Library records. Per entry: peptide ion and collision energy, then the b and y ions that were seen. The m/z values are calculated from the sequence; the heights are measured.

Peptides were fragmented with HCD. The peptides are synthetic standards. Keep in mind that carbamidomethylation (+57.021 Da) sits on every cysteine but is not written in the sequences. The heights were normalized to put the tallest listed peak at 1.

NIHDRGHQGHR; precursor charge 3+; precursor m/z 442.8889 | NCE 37
175.119 (1.000) <y1>
228.134 (0.030) <b2>
312.178 (0.070) <y2>
317.662 (0.020) <y5^2>
346.173 (0.040) <y6^2>
347.175 (0.050) <b6^2>
365.193 (0.030) <b3>
369.199 (0.260) <y3>
415.704 (0.110) <b7^2>
424.223 (0.380) <y7^2>
481.737 (0.380) <y8^2>
550.266 (0.810) <y9^2>
606.808 (0.050) <y10^2>
634.317 (0.080) <y5>
691.338 (0.180) <y6>
693.343 (0.020) <b6>
830.402 (0.070) <b7>

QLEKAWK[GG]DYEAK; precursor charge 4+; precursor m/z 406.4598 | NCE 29
147.113 (0.580) <y1>
218.150 (1.000) <y2>
242.150 (0.040) <b2>
255.632 (0.020) <y4^2>
313.145 (0.030) <y5^2>
347.193 (0.380) <y3>
378.706 (0.030) <b6^2>
434.214 (0.050) <y6^2>
510.256 (0.490) <y4>
527.254 (0.050) <y7^2>
562.772 (0.030) <y8^2>
625.283 (0.760) <y5>
626.820 (0.070) <y9^2>
691.341 (0.050) <y10^2>
756.404 (0.130) <b6>
867.421 (0.080) <y6>

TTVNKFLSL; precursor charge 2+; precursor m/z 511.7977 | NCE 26
132.102 (0.210) <y1>
203.103 (0.610) <b2>
219.134 (0.590) <y2>
332.218 (0.020) <y3>
346.192 (0.020) <b6^2>
410.750 (0.120) <y7^2>
416.214 (0.040) <b4>
446.250 (0.060) <b8^2>
461.274 (0.040) <y8^2>
479.286 (0.040) <y4>
607.381 (0.100) <y5>
691.377 (0.120) <b6>
721.424 (0.520) <y6>
804.461 (0.460) <b7>
820.493 (1.000) <y7>
891.493 (0.210) <b8>
921.540 (0.070) <y8>

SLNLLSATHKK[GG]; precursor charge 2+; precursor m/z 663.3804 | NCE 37
201.123 (0.640) <b2>
261.156 (0.080) <y1>
315.166 (0.790) <b3>
389.251 (0.590) <y2>
428.250 (0.200) <b4>
526.310 (0.390) <y3>
627.357 (0.290) <y4>
628.366 (0.070) <b6>
698.394 (0.150) <y5>
785.426 (1.000) <y6>
898.510 (0.650) <y7>
1011.595 (0.170) <y8>
1125.637 (0.200) <y9>

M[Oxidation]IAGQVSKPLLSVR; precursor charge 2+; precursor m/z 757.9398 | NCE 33
175.119 (0.270) <y1>
261.127 (0.410) <b2>
274.187 (0.050) <y2>
332.164 (0.400) <b3>
361.219 (0.140) <y3>
389.185 (0.040) <b4>
474.303 (0.040) <y4>
517.244 (0.140) <b5>
592.362 (0.210) <y11^2>
616.312 (0.070) <b6>
627.880 (0.460) <y12^2>
684.440 (1.000) <y6>
703.344 (0.050) <b7>
812.535 (0.210) <y7>
899.567 (1.000) <y8>
998.636 (0.490) <y9>
1126.694 (0.150) <y10>
1183.716 (0.590) <y11>
1254.753 (0.600) <y12>